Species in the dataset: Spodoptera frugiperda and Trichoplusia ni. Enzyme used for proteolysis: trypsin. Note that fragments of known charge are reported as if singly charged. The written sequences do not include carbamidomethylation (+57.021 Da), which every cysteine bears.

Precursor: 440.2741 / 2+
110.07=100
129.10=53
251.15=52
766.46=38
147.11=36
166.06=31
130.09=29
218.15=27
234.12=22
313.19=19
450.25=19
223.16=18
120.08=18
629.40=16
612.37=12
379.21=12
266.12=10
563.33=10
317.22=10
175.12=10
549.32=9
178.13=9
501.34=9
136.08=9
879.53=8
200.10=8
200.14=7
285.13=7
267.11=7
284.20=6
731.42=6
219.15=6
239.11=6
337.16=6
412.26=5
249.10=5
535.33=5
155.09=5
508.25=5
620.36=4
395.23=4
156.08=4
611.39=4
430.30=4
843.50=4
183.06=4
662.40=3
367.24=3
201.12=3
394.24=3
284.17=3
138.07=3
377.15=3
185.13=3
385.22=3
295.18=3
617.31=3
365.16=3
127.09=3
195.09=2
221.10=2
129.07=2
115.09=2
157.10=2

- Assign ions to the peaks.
  147.11 = y1 +K; 218.15 = y2 +A; 317.22 = y3 +V; 430.30 = y4 +L; 501.34 = y5 +A; 629.40 = y6 +Q; 766.46 = y7 +H; 251.15 = b2 +LH; 379.21 = b3 +Q; 450.25 = b4 +A; 563.33 = b5 +L; 662.40 = b6 +V; 129.10 = y1-H2O; 130.09 = y1-NH3; 200.14 = y2-H2O; 201.12 = y2-NH3; 612.37 = y6-NH3; 223.16 = a2; 535.33 = a5; 185.13 = AL internal; 200.10 = QA internal; 266.12 = HQ internal; 284.20 = ALV internal; 313.19 = QAL internal; 337.16 = HQA internal; 412.26 = QALV internal; 110.07 = immonium H

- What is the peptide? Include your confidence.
  LHQALVAK (0.99)